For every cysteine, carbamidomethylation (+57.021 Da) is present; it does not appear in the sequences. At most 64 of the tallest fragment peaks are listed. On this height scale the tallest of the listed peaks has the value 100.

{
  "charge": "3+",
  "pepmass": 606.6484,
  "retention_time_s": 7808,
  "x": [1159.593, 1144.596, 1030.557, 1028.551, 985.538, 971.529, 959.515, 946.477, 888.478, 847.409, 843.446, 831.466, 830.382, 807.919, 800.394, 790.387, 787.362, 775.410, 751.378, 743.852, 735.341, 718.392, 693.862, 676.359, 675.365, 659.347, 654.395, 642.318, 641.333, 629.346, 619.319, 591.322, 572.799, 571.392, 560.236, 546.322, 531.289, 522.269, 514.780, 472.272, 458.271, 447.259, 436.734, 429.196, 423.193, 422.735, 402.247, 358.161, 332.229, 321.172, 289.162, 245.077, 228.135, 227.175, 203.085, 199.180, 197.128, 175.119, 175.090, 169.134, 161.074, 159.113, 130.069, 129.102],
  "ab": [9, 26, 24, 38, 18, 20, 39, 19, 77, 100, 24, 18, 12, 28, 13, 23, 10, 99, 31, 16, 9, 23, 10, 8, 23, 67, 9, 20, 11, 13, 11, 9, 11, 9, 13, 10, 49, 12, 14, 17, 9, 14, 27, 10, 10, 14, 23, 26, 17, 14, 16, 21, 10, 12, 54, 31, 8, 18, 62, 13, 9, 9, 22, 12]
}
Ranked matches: {"LGDHPVVGPVGMQELNR": "99%"}
Molecular formula: C78H128N24O24S
Calculated mass: 1816.9254 Da
Precursor error: -1.1 ppm
Observed mass: 1816.923 Da
Order not fixed by the main ion series: L1-V6
What each peak is: int. PV-CO at 169.134; y1 at 175.119; int. PV at 197.128; int. LN at 228.135; y2 at 289.162; y5-H2O++ at 321.172; y3 at 402.247; b9++ at 436.734; b11++ at 514.780; y9++ at 522.269; y4 at 531.289; a6 at 591.322; b6 at 619.319; y5-H2O at 641.333; y5-NH3 at 642.318; y5 at 659.347; b7 at 718.392; b8 at 775.410; y6 at 790.387; y7-NH3 at 830.382; y7 at 847.409; y8 at 946.477; b10 at 971.529; b11 at 1028.551; b12 at 1159.593
Further peaks fit a co-eluting peptide: MAIDEINAAGGVEVDGKK [z=3] - b2 at 203.085; y3 at 332.229; y4 at 447.259; y5 at 546.322; b5 at 560.236; y6 at 675.365; b7 at 787.362; y9 at 888.478; y10 at 959.515; y11 at 1030.557; y12 at 1144.596

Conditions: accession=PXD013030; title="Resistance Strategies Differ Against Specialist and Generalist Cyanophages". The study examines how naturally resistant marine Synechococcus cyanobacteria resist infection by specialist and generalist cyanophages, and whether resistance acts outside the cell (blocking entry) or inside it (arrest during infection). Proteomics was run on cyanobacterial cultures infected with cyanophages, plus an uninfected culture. The sample: organism: Synechococcus; treatment: cyanophage infection. Digestion enzyme: trypsin. Tandem mass spectra were obtained on Q Exactive by means of HCD fragmentation.